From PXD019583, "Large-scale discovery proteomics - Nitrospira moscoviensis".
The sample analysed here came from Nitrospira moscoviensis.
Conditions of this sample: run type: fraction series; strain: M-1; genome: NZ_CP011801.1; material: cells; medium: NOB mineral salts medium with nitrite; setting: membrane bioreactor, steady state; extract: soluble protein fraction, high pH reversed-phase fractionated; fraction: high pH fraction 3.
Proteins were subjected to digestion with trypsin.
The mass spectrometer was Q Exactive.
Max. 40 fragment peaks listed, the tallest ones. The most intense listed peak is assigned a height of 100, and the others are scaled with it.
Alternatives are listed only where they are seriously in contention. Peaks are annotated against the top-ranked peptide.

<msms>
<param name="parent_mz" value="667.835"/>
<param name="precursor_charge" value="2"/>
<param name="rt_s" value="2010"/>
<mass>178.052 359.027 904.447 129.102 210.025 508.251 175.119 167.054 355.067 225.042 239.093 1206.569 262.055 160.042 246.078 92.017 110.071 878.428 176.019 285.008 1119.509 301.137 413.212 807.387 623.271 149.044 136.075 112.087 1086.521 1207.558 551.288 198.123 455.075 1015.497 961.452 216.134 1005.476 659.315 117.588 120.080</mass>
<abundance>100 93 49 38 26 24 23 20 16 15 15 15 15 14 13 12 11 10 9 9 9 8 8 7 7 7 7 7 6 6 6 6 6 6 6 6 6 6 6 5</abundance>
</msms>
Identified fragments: 175.12 = y1 +R, 508.25 = y4 +EFG, 623.27 = y5 +D, 807.39 = y7 +AL, 904.45 = y8 +P, 1206.57 = y11 +SNT, 216.13 = b2 +KS, 198.12 = b2-H2O, 413.21 = b4-H2O, 1086.52 = b10-NH3, 659.32 = p-NH3 2+, 112.09 = immonium R-NH3, 120.08 = immonium F
Proposed peptide: KSNTPALDEFGR (high, 99%)
Matched intensity: 26%
Bond coverage: 7 of 11
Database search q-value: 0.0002
Source protein: Negative regulator of genetic competence ClpC/MecB (clpC, A0A0K2GD33)
Species: Nitrospira moscoviensis
Order taken from the database: N3-T4, A6-L7, E9-G11